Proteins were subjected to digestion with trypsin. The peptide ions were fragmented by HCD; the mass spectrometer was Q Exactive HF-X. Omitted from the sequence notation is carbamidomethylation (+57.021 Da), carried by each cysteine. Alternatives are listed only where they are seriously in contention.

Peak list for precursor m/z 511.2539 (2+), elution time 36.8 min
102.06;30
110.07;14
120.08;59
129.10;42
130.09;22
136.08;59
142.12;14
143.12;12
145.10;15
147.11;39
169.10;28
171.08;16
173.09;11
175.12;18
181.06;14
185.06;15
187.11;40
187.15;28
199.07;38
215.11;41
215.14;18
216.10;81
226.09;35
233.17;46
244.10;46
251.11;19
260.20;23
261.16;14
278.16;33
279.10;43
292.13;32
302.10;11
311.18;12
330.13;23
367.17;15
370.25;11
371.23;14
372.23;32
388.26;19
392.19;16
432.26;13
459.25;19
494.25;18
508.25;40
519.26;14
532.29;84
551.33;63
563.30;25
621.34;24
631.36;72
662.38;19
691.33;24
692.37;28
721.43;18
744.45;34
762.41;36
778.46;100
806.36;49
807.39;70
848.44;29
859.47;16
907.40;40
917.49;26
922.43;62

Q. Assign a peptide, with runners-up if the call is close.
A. VDDAITEMK, 99%

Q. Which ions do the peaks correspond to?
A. 102.06: imm(E) | 129.10: y(1)-H2O | 130.09: y(1)-NH3 | 147.11: y(1) | 187.11: a(2) | 215.11: b(2) | 278.16: y(2) | 302.10: int. DDA | 330.13: b(3) | 508.25: y(4) | 621.34: y(5) | 692.37: y(6) | 922.43: y(8)

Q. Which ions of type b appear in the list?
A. b2 and b3.

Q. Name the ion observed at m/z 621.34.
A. The annotation at m/z 621.34 is y(5), which stands for the last 5 residues (ITEMK), charge 1+.